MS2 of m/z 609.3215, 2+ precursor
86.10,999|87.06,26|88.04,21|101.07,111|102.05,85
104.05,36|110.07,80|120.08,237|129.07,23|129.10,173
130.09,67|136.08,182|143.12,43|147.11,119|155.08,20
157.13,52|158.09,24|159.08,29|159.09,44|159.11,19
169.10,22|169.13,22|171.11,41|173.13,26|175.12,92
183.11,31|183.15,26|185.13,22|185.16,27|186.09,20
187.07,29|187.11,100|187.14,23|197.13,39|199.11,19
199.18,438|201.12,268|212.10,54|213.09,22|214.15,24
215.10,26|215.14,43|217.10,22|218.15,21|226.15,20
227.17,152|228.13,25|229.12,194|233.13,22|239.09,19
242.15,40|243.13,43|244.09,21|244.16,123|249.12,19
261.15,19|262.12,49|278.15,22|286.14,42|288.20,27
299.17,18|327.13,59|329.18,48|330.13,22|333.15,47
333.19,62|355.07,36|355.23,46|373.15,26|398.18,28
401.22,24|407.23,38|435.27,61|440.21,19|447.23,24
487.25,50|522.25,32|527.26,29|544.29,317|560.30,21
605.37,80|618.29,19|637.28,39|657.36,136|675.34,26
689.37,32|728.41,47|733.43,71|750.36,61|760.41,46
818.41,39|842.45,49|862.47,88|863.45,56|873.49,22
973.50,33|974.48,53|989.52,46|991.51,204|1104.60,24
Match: VEFNALPNWK, 99%
Mods: none
Molecular formula: C58H84N14O15
Theoretical neutral mass: 1216.6241 Da
Error: +3.6 ppm
Intensity explained: 42%
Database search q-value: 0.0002
Taxon: Sparus aurata
Peak assignments:
imm L/I: 86.10
imm N: 87.06
imm E: 102.05
imm F: 120.08
y1-H2O+: 129.10
y1-NH3+: 130.09
y1+: 147.11
imm W: 159.09
a2+: 201.12
b2+: 229.12
int(NAL): 299.17
int(FNA): 333.15
y2+: 333.19
int(PNW): 398.18
y3+: 447.23
y4-NH3+: 527.26
y4+: 544.29
y6+: 728.41
y7+: 842.45
y8+: 989.52

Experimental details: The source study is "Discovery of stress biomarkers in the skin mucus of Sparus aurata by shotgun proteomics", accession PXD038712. Sample species: Sparus aurata. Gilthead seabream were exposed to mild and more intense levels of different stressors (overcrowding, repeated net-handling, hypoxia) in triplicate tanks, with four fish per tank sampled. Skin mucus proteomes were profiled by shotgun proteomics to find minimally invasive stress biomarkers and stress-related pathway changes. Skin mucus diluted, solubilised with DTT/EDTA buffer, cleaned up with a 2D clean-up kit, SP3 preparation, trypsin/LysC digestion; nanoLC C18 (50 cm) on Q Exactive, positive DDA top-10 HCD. Experimental condition: material: skin mucus; treatment: hypoxia. Enzyme: trypsin. MS/MS acquired on Q Exactive.